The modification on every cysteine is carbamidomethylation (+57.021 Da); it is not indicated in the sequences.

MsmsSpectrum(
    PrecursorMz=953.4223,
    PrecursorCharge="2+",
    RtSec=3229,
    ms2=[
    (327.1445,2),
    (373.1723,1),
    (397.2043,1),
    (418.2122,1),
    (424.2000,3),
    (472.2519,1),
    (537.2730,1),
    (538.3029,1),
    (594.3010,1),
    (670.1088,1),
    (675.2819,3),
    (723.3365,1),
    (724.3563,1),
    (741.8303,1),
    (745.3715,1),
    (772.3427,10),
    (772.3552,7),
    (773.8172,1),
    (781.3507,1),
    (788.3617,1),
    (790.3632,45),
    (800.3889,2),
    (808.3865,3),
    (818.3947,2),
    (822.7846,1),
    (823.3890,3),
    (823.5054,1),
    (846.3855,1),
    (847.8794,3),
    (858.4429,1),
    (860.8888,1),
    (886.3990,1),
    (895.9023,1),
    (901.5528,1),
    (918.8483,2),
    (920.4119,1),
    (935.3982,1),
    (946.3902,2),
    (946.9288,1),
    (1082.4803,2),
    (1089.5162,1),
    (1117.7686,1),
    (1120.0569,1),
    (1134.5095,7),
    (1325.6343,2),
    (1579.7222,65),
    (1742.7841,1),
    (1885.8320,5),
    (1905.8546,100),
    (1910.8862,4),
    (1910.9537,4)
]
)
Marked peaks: 1905.8546 [parent] | 1579.7222 [y14] | 790.3632 [y14(2+)] | 772.3427 [y7] | 1134.5095 [b9] | 675.2819 [y6] | 1082.4803 [y9] | 741.8303 [y13(2+)] | 594.3010 [b5] | 935.3982 [y8] | 1742.7841 [y15] | 537.2730 [b4] | 723.3365 [b6] | 781.3507 [y14-H2O(2+)]
Peptide matches: {"YYPLGETFYPGPECGR": 0.99}
Modified residues: only the fixed ones
Chemical formula: C88H120N20O26S
Intensity explained: 77%
Bond coverage: 10 of 15
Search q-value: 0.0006
Source protein: Fc gamma binding protein (FCGBP, A0AAA9SGY6)
Residues: 2397-2412
Protein's organism: Bos taurus
Measured neutral mass: 1904.830 Da
Order not shown by the fragments: G11-R16

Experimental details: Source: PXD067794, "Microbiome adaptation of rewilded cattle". The sample material stems from Bos taurus. Sample details: material: feces; setting: rewilded free-ranging herd, forest and coastal foraging; extract: microbial cell protein, in-gel tryptic digest. Peptides were generated by digestion with trypsin. Data acquired on timsTOF Pro.